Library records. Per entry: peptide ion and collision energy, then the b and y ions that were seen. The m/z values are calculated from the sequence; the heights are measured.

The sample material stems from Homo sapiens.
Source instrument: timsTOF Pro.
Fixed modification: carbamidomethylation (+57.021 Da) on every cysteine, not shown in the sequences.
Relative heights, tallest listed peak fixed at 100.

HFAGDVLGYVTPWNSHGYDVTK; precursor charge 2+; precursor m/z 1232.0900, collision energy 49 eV
627.29 (100) <b6> / 682.34 (51) <y6> / 819.40 (76) <y7> / 906.43 (77) <y8> / 960.46 (75) <b9>
1059.53 (80) <b10> / 1303.61 (91) <y11> / 1404.65 (53) <y12>

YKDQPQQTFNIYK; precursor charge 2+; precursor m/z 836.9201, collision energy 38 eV
407.19 (87) <b3> / 535.25 (100) <b4> / 537.30 (42) <y4> / 684.37 (96) <y5> / 888.42 (32) <b7>
989.47 (64) <b8> / 1138.59 (52) <y9>

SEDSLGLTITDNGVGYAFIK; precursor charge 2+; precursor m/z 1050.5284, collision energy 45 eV
419.14 (80) <b4> / 532.22 (86) <b5> / 589.25 (80) <b6> / 641.37 (100) <y5> / 698.39 (55) <y6>
702.33 (86) <b7> / 797.46 (71) <y7> / 803.38 (46) <b8> / 854.48 (41) <y8> / 916.46 (77) <b9>
1017.51 (32) <b10> / 1132.54 (70) <b11>

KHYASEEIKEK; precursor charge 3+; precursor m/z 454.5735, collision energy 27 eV
266.16 (73) <b2> / 404.25 (63) <y3> / 429.22 (12) <b3> / 517.33 (57) <y4> / 548.78 (72) <y9++>
587.29 (44) <b5> / 608.30 (41) <b10++> / 617.31 (79) <y10++> / 646.38 (100) <y5> / 716.34 (31) <b6>
775.42 (93) <y6> / 845.38 (38) <b7> / 862.45 (51) <y7> / 933.49 (28) <y8> / 1096.55 (42) <y9>

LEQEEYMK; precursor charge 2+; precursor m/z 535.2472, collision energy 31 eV
243.13 (41) <b2> / 441.22 (45) <y3> / 570.26 (31) <y4> / 699.30 (47) <y5> / 827.36 (100) <y6>
956.40 (15) <y7>

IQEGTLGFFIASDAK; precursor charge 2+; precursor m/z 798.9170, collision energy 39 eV
218.15 (69) <y2> / 242.15 (44) <b2> / 333.18 (46) <y3> / 371.19 (26) <b3> / 420.21 (100) <y4>
428.21 (70) <b4> / 491.25 (30) <y5> / 529.26 (42) <b5> / 604.33 (46) <y6> / 642.35 (60) <b6>
699.37 (65) <b7> / 751.40 (26) <y7> / 898.47 (52) <y8> / 955.49 (34) <y9> / 993.50 (25) <b9>
1068.57 (27) <y10> / 1106.59 (34) <b10> / 1169.62 (24) <y11> / 1177.63 (34) <b11> / 1226.64 (45) <y12>
1355.68 (55) <y13>

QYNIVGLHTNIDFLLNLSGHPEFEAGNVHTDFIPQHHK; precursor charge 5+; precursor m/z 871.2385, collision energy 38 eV
284.17 (71) <y2> / 406.17 (46) <b3> / 519.26 (54) <b4> / 561.79 (53) <y9++> / 618.32 (70) <b5>
630.32 (63) <y10++> / 646.34 (100) <y5> / 675.35 (29) <b6> / 684.85 (68) <b12++> / 736.87 (54) <y12++>
759.43 (37) <y6> / 765.38 (66) <y13++> / 865.42 (77) <y15++> / 871.47 (32) <b15++> / 906.49 (35) <y7>
938.96 (52) <y16++> / 1021.52 (50) <y8> / 1052.01 (48) <y18++> / 1057.06 (6) <b19++> / 1122.57 (60) <y9>
1125.59 (41) <b20++> / 1149.05 (33) <y20++> / 1253.66 (26) <b11> / 1259.63 (39) <y10> / 1368.69 (31) <b12>

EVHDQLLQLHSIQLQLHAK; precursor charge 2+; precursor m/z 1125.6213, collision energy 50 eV
481.20 (66) <b4> / 609.26 (69) <b5> / 722.35 (71) <b6> / 835.43 (53) <b7> / 837.49 (56) <y7>
950.58 (71) <y8> / 963.49 (36) <b8> / 1037.61 (58) <y9> / 1076.57 (80) <b9> / 1174.67 (14) <y10>
1213.63 (91) <b10> / 1287.75 (93) <y11> / 1541.81 (100) <b13> / 1654.89 (36) <b14>

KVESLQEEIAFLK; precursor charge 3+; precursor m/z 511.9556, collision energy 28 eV
228.17 (10) <b2> / 260.20 (18) <y2> / 279.17 (11) <b5++> / 343.20 (10) <b6++> / 357.21 (26) <b3>
407.27 (44) <y3> / 425.24 (8) <y7++> / 444.25 (53) <b4> / 472.24 (5) <b8++> / 478.30 (100) <y4>
489.27 (9) <y8++> / 545.81 (7) <y9++> / 557.33 (69) <b5> / 564.30 (3) <b10++> / 591.39 (96) <y5>
685.39 (41) <b6> / 703.38 (5) <y12++> / 720.43 (75) <y6> / 814.43 (49) <b7> / 849.47 (81) <y7>
943.47 (22) <b8> / 977.53 (11) <y8> / 1056.56 (4) <b9> / 1127.59 (5) <b10> / 1274.66 (6) <b11>

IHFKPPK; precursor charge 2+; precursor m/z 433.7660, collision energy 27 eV
244.17 (58) <y2> / 251.15 (61) <b2> / 341.22 (100) <y3> / 398.22 (64) <b3> / 469.31 (80) <y4>
526.31 (42) <b4> / 616.38 (63) <y5> / 623.37 (64) <b5> / 753.44 (95) <y6>

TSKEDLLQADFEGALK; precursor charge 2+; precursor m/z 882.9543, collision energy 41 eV
388.26 (47) <y4> / 446.22 (100) <b4> / 561.25 (52) <b5> / 674.34 (56) <b6> / 779.39 (55) <y7>
850.43 (48) <y8> / 978.49 (20) <y9> / 986.52 (37) <b9>